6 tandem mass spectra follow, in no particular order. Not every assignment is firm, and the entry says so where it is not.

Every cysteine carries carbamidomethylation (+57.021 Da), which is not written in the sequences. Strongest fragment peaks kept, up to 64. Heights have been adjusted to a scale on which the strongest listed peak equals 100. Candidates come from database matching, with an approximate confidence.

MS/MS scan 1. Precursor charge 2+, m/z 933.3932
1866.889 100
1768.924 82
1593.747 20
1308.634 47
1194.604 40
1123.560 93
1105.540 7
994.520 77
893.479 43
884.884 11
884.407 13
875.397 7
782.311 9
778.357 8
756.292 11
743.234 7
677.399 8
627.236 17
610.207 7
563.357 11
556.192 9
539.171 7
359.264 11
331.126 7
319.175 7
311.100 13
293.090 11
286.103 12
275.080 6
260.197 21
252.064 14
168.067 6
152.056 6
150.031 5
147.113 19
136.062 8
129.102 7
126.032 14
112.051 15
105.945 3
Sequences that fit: {"SSS[Phospho]SENAETSENGFVLK": "uncertain", "SSSS[Phospho]ENAETSENGFVLK": "outside chance", "SS[Phospho]SSENAETSENGFVLK": "outside chance", "S[Phospho]SSSENAETSENGFVLK": "outside chance"}
Peaks accounted for for the leading candidate:
- 129.102: y1-H2O
- 147.113: y1
- 260.197: y2
- 331.126: b4-H3PO4
- 359.264: y3
- 563.357: y5
- 677.399: y6
- 743.234: b7
- 884.407: precursor-H3PO4++
- 893.479: y8
- 994.520: y9
- 1105.540: y10-H2O
- 1123.560: y10
- 1194.604: y11
- 1308.634: y12
- 1593.747: y15-H3PO4

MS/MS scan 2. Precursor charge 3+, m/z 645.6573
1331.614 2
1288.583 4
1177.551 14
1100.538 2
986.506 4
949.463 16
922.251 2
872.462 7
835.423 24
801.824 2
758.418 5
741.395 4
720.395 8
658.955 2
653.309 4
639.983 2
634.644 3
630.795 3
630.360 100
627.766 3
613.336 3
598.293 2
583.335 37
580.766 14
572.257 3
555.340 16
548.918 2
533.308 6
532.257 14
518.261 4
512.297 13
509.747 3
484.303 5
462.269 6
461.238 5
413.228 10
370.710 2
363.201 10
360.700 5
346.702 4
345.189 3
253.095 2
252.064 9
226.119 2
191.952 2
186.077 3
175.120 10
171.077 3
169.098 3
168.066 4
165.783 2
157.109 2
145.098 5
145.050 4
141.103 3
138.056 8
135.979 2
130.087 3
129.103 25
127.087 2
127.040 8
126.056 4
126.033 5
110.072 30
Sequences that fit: {"RQQVAHDNNNQPAVSTR": "secure"}
Modified residues: none
Error: +1.7 ppm
Peaks accounted for:
- 110.072: immonium H
- 141.103: int PA-CO
- 157.109: y1-H2O
- 169.098: int PA
- 175.120: y1
- 226.119: int QP
- 253.095: int HD
- 345.189: y3-H2O
- 360.700: b6++
- 363.201: y3
- 370.710: y7-H2O++
- 413.228: b3
- 462.269: y4
- 484.303: a4
- 512.297: b4
- 532.257: b9++
- 533.308: y5
- 555.340: a5
- 580.766: b10-NH3++
- 583.335: b5
- 613.336: y6-NH3
- 630.360: y6
- 639.983: precursor-NH3+++
- 653.309: b11++
- 720.395: b6
- 741.395: y7-NH3
- 758.418: y7
- 835.423: b7
- 872.462: y8
- 949.463: b8
- 986.506: y9
- 1177.551: b10
- 1288.583: b11-NH3

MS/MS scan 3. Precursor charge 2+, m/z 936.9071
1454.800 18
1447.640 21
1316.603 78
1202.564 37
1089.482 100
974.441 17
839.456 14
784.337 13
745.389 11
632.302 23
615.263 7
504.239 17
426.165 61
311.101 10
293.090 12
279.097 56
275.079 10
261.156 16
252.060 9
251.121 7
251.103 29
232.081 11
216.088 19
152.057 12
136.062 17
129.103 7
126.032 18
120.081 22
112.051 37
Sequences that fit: {"DYFMNIDNDIQNENK": "secure"}
Modified residues: none
Error: +0.0 ppm
Peaks accounted for:
- 120.081: immonium F
- 129.103: y1-H2O
- 251.103: a2
- 261.156: y2
- 279.097: b2
- 426.165: b3
- 504.239: y4
- 615.263: y5-NH3
- 632.302: y5
- 745.389: y6
- 784.337: b6
- 974.441: y8
- 1089.482: y9
- 1202.564: y10
- 1316.603: y11
- 1447.640: y12

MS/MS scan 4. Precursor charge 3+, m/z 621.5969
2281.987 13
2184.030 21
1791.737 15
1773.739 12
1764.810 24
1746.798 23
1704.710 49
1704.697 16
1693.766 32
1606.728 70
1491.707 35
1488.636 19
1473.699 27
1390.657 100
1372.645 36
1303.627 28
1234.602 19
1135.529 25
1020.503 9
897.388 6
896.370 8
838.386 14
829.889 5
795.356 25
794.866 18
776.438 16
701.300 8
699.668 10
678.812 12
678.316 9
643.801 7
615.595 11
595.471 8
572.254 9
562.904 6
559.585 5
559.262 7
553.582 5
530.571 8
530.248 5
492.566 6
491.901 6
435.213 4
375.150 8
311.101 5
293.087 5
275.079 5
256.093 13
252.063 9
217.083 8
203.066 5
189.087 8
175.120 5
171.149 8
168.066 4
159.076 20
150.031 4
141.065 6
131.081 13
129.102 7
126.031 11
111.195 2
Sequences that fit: {"ASDTSS[Phospho]VDEDKETSRR": "probable"}
Modified residues: phosphorylation on S6
Error: -0.1 ppm
Peaks accounted for:
- 131.081: a2
- 141.065: b2-H2O
- 159.076: b2
- 175.120: y1
- 189.087: int TS
- 203.066: int SD
- 217.083: int DT
- 256.093: b3-H2O
- 375.150: b4
- 530.571: y13+++
- 559.262: y9-H2O++
- 615.595: precursor-H2O+++
- 701.300: y11++
- 776.438: y6
- 795.356: y13++
- 896.370: y15++
- 1020.503: y8
- 1135.529: y9
- 1234.602: y10
- 1303.627: y11-H3PO4
- 1390.657: y12-H3PO4
- 1488.636: y12
- 1491.707: y13-H3PO4
- 1606.728: y14-H3PO4
- 1693.766: y15-H3PO4
- 1704.710: y14
- 1773.739: y15-H2O
- 1791.737: y15

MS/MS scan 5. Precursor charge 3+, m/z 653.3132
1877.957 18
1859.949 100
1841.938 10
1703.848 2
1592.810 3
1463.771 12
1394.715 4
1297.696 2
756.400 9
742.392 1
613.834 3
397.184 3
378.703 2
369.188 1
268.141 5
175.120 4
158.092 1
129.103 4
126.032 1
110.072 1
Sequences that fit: {"[Gln->pyro-Glu]-QREPS[Phospho]ASQVRPPNVSSR": "probable"}
Modified residues: cyclisation to pyroglutamate on the N-terminus and phosphorylation on S5
Error: +0.5 ppm
Peaks accounted for:
- 158.092: y1-NH3
- 175.120: y1
- 268.141: b2
- 369.188: a3
- 378.703: y7++
- 397.184: b3
- 613.834: y11++
- 756.400: y7
- 1297.696: y12
- 1463.771: y14-H3PO4
- 1592.810: y15-H3PO4

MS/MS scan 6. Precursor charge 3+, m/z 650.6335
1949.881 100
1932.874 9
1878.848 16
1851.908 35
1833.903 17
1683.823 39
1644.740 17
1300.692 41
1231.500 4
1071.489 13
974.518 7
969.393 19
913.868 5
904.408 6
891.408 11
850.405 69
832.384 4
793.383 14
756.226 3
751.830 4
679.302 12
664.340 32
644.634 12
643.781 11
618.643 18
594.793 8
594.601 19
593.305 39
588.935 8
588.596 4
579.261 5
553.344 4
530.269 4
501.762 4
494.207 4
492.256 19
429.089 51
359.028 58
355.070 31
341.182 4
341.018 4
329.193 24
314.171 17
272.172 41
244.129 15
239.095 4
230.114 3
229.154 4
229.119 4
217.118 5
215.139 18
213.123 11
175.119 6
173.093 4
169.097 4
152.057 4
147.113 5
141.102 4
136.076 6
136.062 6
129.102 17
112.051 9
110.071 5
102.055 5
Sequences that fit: {"APHVRDS[Phospho]GSIGEATYPGR": "favoured", "APHVRDSGS[Phospho]IGEATYPGR": "outside chance"}
Peaks accounted for for the leading candidate:
- 102.055: immonium E
- 110.071: immonium H
- 136.076: immonium Y
- 141.102: a2
- 169.097: b2
- 175.119: y1
- 329.193: y3
- 492.256: y4
- 494.207: b9++
- 501.762: b10-H3PO4++
- 530.269: b11-H3PO4++
- 579.261: b11++
- 593.305: y5
- 594.601: y16+++
- 594.793: b12-H3PO4++
- 643.781: b12++
- 644.634: precursor-H2O+++
- 664.340: y6
- 679.302: b13++
- 793.383: y7
- 832.384: y8-H2O
- 850.405: y8
- 891.408: y16++
- 969.393: b9-H2O
- 1644.740: y15
- 1683.823: y16-H3PO4
- 1878.848: y17
- 1949.881: precursor

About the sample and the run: This sample is of Exaiptasia diaphana origin. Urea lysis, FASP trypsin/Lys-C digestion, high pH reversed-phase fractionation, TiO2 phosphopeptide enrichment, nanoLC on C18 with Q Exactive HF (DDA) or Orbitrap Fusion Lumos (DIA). The proteins underwent trypsin digestion. Processing: isotope clusters collapsed and converted to charge 1; other peaks left as measured.